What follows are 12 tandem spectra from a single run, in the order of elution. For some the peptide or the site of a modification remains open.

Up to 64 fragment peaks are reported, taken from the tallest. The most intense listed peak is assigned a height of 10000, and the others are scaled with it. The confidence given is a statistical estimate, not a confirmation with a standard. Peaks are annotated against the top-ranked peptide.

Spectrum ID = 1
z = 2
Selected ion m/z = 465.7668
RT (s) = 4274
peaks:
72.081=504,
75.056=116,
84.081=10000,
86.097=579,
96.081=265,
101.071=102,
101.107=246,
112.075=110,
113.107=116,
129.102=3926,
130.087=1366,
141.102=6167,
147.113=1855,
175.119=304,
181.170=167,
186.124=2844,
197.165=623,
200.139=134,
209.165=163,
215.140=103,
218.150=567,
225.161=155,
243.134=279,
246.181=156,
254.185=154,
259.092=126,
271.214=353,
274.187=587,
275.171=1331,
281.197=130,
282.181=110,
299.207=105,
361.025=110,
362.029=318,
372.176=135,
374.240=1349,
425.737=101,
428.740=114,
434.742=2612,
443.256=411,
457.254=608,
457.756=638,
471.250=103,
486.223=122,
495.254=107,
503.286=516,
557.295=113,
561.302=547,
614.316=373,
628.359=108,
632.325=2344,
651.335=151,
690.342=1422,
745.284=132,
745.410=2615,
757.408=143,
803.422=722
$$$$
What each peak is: 84.08 is Imm-K-NH3 | 129.10 is y1-H2O | 186.12 is b1 | 745.41 is y7 | 632.33 is y6 | 147.11 is y1 | 130.09 is y1-NH3 | 374.24 is y4 | 275.17 is y3 | 457.76 is prec-NH3++ M+1 | 457.25 is prec-NH3++ | 86.10 is Imm-L/I | 218.15 is y2 | 503.29 is y5 | 72.08 is Imm-V | 614.32 is y6-H2O | 271.21 is a2 | 101.11 is Imm-K | 372.18 is internal-LEE | 200.14 is y2-H2O | 281.20 is b2-H2O | 557.30 is b4 | 282.18 is b2-NH3 | 299.21 is b2
Putative peptide: [Carbamidomethyl]-KLEEVGAK (likely) or K[Carbamidomethyl]LEEVGAK (long shot)
The fragments leave the site open.
Observed mass: 929.519 Da

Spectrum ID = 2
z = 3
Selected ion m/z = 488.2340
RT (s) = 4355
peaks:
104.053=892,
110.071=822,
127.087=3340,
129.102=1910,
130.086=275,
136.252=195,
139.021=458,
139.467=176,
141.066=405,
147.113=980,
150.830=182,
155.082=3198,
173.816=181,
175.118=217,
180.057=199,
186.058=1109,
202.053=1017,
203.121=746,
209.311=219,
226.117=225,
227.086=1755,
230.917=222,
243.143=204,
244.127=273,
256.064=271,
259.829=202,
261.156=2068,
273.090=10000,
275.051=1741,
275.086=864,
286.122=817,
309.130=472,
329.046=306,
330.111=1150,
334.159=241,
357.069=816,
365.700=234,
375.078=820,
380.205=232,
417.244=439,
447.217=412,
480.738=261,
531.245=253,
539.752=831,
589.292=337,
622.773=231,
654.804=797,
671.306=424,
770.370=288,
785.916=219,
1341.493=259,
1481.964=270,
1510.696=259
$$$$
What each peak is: 127.09 is a2 | 155.08 is b2 | 261.16 is y2 | 129.10 is y1-H2O | 147.11 is y1 | 104.05 is Imm-M | 539.75 is y10++ | 110.07 is Imm-H | 286.12 is b3 | 654.80 is y12++ | 309.13 is internal-GNH | 671.31 is y6 | 447.22 is y4 | 589.29 is y11++ | 770.37 is y7 | 130.09 is y1-NH3 | 244.13 is y2-NH3 | 531.25 is y10-NH3++ | 243.14 is y2-H2O
Putative peptide: GPMVGNHVSHAN[Deamidated]NK (near certain)
Modified residues: deamidation on N12 | Formula: C60H95N21O20S | Theoretical neutral mass: 1461.6783 Da | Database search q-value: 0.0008 | Observed mass: 1461.680 Da

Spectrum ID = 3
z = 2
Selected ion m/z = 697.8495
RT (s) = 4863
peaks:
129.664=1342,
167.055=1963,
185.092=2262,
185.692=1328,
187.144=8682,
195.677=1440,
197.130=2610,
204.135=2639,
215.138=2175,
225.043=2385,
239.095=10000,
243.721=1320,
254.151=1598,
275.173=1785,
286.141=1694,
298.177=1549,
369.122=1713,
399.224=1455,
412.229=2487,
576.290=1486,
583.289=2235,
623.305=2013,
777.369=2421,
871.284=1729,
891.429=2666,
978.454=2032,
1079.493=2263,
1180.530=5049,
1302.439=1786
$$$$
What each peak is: no assignments
Putative peptide: unidentified
Observed mass: 1393.684 Da

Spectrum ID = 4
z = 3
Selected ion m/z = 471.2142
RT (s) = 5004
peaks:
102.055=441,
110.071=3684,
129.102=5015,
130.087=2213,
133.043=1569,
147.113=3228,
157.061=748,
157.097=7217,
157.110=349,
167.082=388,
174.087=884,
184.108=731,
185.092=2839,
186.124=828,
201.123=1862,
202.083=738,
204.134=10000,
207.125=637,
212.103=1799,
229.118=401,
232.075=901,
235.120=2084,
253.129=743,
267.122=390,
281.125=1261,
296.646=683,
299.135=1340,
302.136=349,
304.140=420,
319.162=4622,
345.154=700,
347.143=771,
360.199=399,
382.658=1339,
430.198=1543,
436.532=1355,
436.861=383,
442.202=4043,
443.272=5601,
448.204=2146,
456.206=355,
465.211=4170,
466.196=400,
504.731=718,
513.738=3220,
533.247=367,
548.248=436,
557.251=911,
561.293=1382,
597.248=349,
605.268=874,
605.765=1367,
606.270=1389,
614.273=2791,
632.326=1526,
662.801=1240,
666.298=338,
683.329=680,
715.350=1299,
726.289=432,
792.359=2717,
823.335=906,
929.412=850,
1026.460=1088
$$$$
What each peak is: 204.13 is y2 | 157.10 is a2 | 129.10 is y1-H2O | 319.16 is y3 | 465.21 is y8++ | 442.20 is y12+++ | 110.07 is Imm-H | 147.11 is y1 | 513.74 is y9++ | 185.09 is b2 | 614.27 is y11++ | 792.36 is y7 | 130.09 is y1-NH3 | 448.20 is y4 | 235.12 is internal-PH | 212.10 is internal-PN | 133.04 is Imm-C(cam) | 430.20 is y4-H2O | 632.33 is y6 | 606.27 is y11-NH3++ M+1 | 561.29 is y5 | 605.77 is y11-NH3++ | 299.14 is b3 | 281.13 is b3-H2O | 662.80 is y12++ | 1026.46 is y9 | 557.25 is y10++ | 232.08 is internal-C[Carbamidomethyl]A | 174.09 is internal-NS-CO | 605.27 is y11-H2O++ | 929.41 is y8 | 186.12 is y2-H2O | 202.08 is internal-NS | 184.11 is internal-PN-CO | 504.73 is y9-H2O++ | 207.13 is internal-PH-CO | 102.06 is Imm-E | 548.25 is y10-H2O++ | 466.20 is b5-NH3 | 167.08 is b2-H2O | 533.25 is internal-PNSPH | 456.21 is y8-H2O++ | 302.14 is y3-NH3
Putative peptide: SPNSPHC[Carbamidomethyl]AIEN[Deamidated]GK (near certain)
Modified residues: carbamidomethylation on C7 and deamidation on N11 | Formula: C57H90N18O22S | Theoretical neutral mass: 1410.6198 Da | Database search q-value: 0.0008 | Observed mass: 1410.621 Da

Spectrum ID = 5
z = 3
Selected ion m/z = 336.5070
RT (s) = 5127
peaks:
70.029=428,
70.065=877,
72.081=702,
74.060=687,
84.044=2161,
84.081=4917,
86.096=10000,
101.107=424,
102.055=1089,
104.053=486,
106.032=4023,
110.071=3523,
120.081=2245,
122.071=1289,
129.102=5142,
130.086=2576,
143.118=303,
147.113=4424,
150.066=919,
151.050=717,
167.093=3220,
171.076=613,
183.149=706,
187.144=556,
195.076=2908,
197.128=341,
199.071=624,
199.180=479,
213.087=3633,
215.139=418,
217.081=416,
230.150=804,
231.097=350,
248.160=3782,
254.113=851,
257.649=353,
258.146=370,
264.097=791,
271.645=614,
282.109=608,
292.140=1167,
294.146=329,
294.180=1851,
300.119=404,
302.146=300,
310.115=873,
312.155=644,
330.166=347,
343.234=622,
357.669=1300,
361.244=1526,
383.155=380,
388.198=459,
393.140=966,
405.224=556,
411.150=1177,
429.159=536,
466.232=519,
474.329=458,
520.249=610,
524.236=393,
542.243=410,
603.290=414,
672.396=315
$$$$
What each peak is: 86.10 is Imm-L/I | 129.10 is y1-H2O | 84.08 is Imm-K-NH3 | 147.11 is y1 | 110.07 is Imm-H | 167.09 is a1 | 130.09 is y1-NH3 | 120.08 is Imm-F | 294.18 is y2 | 357.67 is b6++ | 292.14 is b2 | 70.07 is Imm-P | 310.12 is internal-HGD | 74.06 is y1++ | 271.65 is b4++ | 520.25 is internal-PIHGD | 405.22 is b3 | 466.23 is y4 | 101.11 is Imm-K | 603.29 is y5 | 302.15 is y5++
Putative peptide: H[Carbamidomethyl]PIHGDFK (long shot) or [Carbamidomethyl]-HPIHGDFK (long shot)
The fragments leave the site open.
Observed mass: 1006.499 Da

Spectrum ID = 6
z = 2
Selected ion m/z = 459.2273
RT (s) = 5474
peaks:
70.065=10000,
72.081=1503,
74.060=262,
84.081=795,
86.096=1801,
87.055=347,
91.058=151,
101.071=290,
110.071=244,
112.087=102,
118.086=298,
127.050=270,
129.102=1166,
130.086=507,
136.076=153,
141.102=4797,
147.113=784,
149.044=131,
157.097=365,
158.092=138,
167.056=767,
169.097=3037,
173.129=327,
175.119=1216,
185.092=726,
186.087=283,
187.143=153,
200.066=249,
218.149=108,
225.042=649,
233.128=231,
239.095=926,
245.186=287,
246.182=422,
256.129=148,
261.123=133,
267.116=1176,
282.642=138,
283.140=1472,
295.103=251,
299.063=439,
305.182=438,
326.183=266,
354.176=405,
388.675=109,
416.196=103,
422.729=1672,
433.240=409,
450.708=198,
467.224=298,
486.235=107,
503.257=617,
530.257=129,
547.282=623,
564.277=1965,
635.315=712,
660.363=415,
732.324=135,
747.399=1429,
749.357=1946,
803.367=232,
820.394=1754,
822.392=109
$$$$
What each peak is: 70.07 is Imm-P | 141.10 is a2 | 169.10 is b2 | 564.28 is y4 | 749.36 is y6 | 820.39 is y7 | 283.14 is b3 | 175.12 is y1 | 635.32 is y5 | 354.18 is b4 | 87.06 is Imm-N | 467.22 is y3 | 186.09 is internal-AN | 326.18 is a4 | 803.37 is y7-NH3 | 233.13 is internal-PY-CO | 136.08 is Imm-Y | 282.64 is y4++ | 158.09 is y1-NH3 | 732.32 is y6-NH3 | 261.12 is internal-PY | 112.09 is Imm-R-NH3
Putative peptide: PANAPYER (near certain)
Modified residues: none | Formula: C40H60N12O13 | Theoretical neutral mass: 916.4403 Da | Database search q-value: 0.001 | Observed mass: 916.440 Da

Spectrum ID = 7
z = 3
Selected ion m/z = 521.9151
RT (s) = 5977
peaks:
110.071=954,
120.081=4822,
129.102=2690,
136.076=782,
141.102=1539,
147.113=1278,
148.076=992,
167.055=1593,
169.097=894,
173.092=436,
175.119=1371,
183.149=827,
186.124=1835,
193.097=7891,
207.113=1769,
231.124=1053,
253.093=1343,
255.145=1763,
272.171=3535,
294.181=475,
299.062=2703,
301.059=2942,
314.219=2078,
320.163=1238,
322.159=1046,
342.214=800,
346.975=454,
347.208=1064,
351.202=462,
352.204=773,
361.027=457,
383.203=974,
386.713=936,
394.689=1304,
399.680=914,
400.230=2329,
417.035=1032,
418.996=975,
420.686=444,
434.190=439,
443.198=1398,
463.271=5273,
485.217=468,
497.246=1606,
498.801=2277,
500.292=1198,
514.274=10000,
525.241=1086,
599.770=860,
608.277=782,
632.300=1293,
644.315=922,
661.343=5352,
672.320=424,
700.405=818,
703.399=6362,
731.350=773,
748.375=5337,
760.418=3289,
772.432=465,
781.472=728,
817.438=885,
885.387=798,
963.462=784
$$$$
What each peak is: 514.27 is y4 | 193.10 is a1 | 661.34 is y5 | 748.38 is y6 | 120.08 is Imm-F | 272.17 is y2 | 400.23 is y3 | 255.15 is y2-NH3 | 497.25 is y4-NH3 | 443.20 is b8-H2O++ | 175.12 is y1 | 253.09 is internal-HD | 383.20 is y3-NH3 | 110.07 is Imm-H | 644.32 is y5-NH3 | 399.68 is b7-H2O++ | 599.77 is y11-NH3++ | 885.39 is b8-H2O | 963.46 is y9 | 136.08 is Imm-Y | 608.28 is y11++ | 731.35 is y6-NH3 | 672.32 is y12++
Putative peptide: [Carbamidomethyl]-YKHDGGTSFNQPR (very likely)
Modified residues: carbamidomethylation on the N-terminus | Formula: C67H98N22O22 | Theoretical neutral mass: 1562.7226 Da | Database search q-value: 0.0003 | Observed mass: 1562.723 Da

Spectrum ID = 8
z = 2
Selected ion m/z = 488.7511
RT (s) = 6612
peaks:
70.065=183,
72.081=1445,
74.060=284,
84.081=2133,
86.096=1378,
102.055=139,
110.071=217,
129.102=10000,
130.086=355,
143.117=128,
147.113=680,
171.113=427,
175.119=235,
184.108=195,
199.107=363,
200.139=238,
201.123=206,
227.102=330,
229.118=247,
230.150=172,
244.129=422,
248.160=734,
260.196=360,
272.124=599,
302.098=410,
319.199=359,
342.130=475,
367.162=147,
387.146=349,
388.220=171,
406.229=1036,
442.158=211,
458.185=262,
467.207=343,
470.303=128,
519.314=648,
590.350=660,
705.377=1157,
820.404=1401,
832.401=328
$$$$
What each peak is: 129.10 is a1 | 84.08 is Imm-K-NH3 | 72.08 is Imm-V | 820.40 is y8 | 86.10 is Imm-L/I | 705.38 is y7 | 406.23 is y4 | 248.16 is y2 | 147.11 is y1 | 590.35 is y6 | 519.31 is y5 | 272.12 is b2 | 244.13 is a2 | 302.10 is internal-DDA | 319.20 is y3 | 130.09 is y1-NH3 | 387.15 is b3 | 74.06 is Imm-T | 458.19 is b4 | 201.12 is internal-LS | 230.15 is y2-H2O | 388.22 is y4-H2O
Putative peptide: [Carbamidomethyl]-VDDALSATK (very likely)
Modified residues: carbamidomethylation on the N-terminus | Formula: C40H69N11O17 | Theoretical neutral mass: 975.4873 Da | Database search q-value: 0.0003 | Observed mass: 975.488 Da

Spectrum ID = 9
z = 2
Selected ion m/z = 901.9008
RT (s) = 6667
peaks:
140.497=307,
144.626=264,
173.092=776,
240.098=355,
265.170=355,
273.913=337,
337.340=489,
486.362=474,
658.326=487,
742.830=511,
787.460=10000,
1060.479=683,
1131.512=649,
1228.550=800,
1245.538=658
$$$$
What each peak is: 1228.55 is y11-NH3 | 173.09 is b2 | 1060.48 is y9 | 1245.54 is y11 | 1131.51 is y10 | 742.83 is y13-NH3++ | 658.33 is y5
Putative peptide: TAEQQNASDAEVSH[Carbamidomethyl]MK (long shot) or TAEQQNASDAEVSHM[Carbamidomethyl]K (long shot)
The fragments leave the site open.
Observed mass: 1801.787 Da

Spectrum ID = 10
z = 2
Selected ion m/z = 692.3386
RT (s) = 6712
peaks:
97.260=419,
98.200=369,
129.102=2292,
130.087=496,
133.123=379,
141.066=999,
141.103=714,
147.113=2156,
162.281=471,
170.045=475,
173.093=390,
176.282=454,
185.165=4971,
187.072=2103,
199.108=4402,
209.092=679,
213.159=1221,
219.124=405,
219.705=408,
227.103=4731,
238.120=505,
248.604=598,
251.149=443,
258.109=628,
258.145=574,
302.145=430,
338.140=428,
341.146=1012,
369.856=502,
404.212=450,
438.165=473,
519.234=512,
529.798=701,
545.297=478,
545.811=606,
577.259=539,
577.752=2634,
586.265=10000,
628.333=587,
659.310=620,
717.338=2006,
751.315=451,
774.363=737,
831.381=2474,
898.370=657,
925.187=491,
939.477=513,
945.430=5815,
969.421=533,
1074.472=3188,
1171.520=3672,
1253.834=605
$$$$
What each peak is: 586.27 is y11++ | 945.43 is y9 | 185.17 is a2 | 227.10 is internal-PE | 199.11 is internal-PT | 1171.52 is y11 | 1074.47 is y10 | 577.75 is y11-NH3++ | 831.38 is y8 | 129.10 is y1-H2O | 147.11 is y1 | 717.34 is y6 | 213.16 is b2 | 341.15 is internal-PEN | 774.36 is y7 | 209.09 is internal-PE-H2O | 258.11 is internal-EQ | 258.15 is y2-NH3 | 577.26 is y11-H2O++ | 519.23 is y4 | 130.09 is y1-NH3 | 404.21 is y3
Putative peptide: LVPENGGPTN[Deamidated]EQK (very likely)
Modified residues: deamidation on N10 | Formula: C58H94N16O23 | Theoretical neutral mass: 1382.6678 Da | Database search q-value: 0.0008 | Observed mass: 1382.663 Da

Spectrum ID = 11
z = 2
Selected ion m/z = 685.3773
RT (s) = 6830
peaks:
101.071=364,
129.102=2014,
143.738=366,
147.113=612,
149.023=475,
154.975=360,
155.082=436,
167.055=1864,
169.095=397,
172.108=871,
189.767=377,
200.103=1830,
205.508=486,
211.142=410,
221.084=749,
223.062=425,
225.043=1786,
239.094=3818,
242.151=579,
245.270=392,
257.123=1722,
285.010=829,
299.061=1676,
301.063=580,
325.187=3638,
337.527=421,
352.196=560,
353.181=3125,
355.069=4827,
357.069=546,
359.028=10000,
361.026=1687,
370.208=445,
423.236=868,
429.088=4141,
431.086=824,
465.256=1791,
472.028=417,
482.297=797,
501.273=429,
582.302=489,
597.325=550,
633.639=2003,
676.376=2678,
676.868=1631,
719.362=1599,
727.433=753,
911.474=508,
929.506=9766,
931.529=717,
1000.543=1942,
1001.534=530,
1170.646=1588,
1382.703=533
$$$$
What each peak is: 929.51 is y8 | 325.19 is internal-PLN | 353.18 is b4-NH3 | 676.38 is prec-H2O++ | 129.10 is y1-H2O | 1000.54 is y9 | 200.10 is b2 | 465.26 is y8++ | 257.12 is b3 | 676.87 is prec-NH3++ | 719.36 is y6 | 1170.65 is y11 | 172.11 is a2 | 423.24 is b5-H2O | 147.11 is y1 | 242.15 is internal-AGL | 352.20 is b4-H2O | 370.21 is b4 | 101.07 is a1
Putative peptide: QAGLAPLNSK[Carbamidomethyl]GEK (toss-up) or QAGLAPLNSKGE[Carbamidomethyl]K (long shot)
The fragments leave the site open.
Observed mass: 1368.740 Da

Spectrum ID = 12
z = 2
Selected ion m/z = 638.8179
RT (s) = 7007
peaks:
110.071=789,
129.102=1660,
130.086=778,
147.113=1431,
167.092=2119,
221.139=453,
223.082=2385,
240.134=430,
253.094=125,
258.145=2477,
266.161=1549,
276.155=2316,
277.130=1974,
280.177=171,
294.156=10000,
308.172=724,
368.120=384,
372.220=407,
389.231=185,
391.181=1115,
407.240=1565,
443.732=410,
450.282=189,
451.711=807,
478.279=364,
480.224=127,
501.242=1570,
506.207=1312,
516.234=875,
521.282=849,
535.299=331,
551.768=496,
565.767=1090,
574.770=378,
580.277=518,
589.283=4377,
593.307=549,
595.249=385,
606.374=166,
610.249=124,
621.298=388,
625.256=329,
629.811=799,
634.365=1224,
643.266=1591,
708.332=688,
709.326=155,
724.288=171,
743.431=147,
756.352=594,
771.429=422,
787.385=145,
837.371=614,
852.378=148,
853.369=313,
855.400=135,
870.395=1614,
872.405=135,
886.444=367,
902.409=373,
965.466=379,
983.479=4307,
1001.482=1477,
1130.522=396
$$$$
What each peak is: 294.16 is b2 | 589.28 is y9++ | 983.48 is y8 | 258.15 is y2-H2O | 276.16 is y2 | 129.10 is y1-H2O | 870.40 is y7 | 643.27 is y5 | 501.24 is b8++ | 407.24 is b3 | 266.16 is a2 | 1001.48 is b8 | 147.11 is y1 | 506.21 is y4 | 634.37 is b5 | 391.18 is y3 | 565.77 is b9++ | 521.28 is b4 | 629.81 is prec-H2O++ | 110.07 is Imm-H | 130.09 is y1-NH3 | 308.17 is internal-H[Carbamidomethyl]L | 756.35 is y6 | 580.28 is y9-H2O++ | 771.43 is b6 | 443.73 is b7++ | 1130.52 is b9 | 368.12 is internal-HDD | 965.47 is y8-H2O | 886.44 is b7 | 478.28 is internal-LNLH | 535.30 is internal-H[Carbamidomethyl]LNL | 625.26 is y5-H2O | 853.37 is y7-NH3 | 389.23 is b3-H2O | 280.18 is internal-H[Carbamidomethyl]L-CO | 606.37 is a5 | 852.38 is y7-H2O | 743.43 is a6 | 253.09 is internal-HD
Putative peptide: VH[Carbamidomethyl]LNLHDDEK (likely)
Observed mass: 1275.621 Da

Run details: Sample details: organism: Helicobacter pylori. For digestion, trypsin was used.